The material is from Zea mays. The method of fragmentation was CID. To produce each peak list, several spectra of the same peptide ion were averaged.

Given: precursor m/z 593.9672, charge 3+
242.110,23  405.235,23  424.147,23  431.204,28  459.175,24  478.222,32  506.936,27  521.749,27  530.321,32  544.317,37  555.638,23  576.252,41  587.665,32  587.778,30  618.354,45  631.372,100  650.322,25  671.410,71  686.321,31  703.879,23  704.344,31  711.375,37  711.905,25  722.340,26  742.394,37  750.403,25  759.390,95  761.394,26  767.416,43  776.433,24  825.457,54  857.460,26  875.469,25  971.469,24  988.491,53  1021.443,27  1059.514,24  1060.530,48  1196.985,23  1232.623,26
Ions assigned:
DNQT internal	459.175
y10-NH3^2+	521.749
y5	530.321
y6	631.372
y7-NH3	742.394
y9-NH3	971.469
y9	988.491
b10	1021.443
y10	1059.514
Potential peptides:
1. SQVFSTAADNQTQVGVK (0.90)
Mods: none
Elemental formula: C75H122N22O28
Calculated mass: 1778.8799 Da
Share of listed intensity explained: 25%
Order taken from the database: S1-A7, D9-N10, Q13-K17